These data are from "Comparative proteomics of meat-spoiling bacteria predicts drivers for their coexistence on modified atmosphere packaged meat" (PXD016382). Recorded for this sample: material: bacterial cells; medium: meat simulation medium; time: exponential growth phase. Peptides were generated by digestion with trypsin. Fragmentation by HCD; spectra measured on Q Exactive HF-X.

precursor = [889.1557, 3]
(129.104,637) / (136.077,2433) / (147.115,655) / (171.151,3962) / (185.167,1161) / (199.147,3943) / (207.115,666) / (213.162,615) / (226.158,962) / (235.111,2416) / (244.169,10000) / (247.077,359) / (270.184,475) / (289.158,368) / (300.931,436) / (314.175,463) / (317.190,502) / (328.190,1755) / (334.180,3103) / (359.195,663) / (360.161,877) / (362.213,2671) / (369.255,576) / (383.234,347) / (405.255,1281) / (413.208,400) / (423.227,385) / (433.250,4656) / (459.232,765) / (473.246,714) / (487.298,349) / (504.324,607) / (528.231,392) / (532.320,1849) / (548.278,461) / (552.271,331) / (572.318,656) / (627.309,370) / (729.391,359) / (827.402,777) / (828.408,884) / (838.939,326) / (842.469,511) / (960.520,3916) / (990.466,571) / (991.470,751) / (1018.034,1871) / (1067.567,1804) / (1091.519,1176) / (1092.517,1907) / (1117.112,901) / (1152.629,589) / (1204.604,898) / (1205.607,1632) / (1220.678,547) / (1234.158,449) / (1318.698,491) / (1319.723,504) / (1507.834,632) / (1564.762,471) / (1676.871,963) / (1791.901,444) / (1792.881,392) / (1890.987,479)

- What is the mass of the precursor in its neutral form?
  A neutral mass of 2664.445 Da follows from (m/z − 1.00728) × 3.

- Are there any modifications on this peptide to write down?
  No modification to report.

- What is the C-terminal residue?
  That is lysine (K).

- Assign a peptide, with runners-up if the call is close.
  1. VVYAVVDPSEVSTVQHIIQEIDPK (99%)

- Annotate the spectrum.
  244.169 is y2, 433.250 is b4, 171.151 is a2, 199.147 is b2, 960.520 is y17++, 334.180 is int VYA, 362.213 is b3, 136.077 is imm(Y), 235.111 is int YA, 1018.034 is y18++, 532.320 is b5, 1067.567 is y19++, 405.255 is a4, 226.158 is y2-H2O, 1117.112 is y20++, 207.115 is int YA-CO, 359.195 is y3, 147.115 is y1, 129.104 is y1-H2O, 1507.834 is y13, 504.324 is a5, 1152.629 is y21++, 1220.678 is y10, 842.469 is y7, 270.184 is int AVV, 314.175 is int VVD, 1234.158 is y22++, 413.208 is int PSEV, 729.391 is y6
Likely also present: LVDMLITYGFAEFEK, 2+, precursor 888.46. Ions: 213.162 is b2, 328.190 is b3, 423.227 is y3, 459.232 is b4, 552.271 is y4, 572.318 is b5, 827.402 is y7, 990.466 is y8, 1091.519 is y9, 1204.604 is y10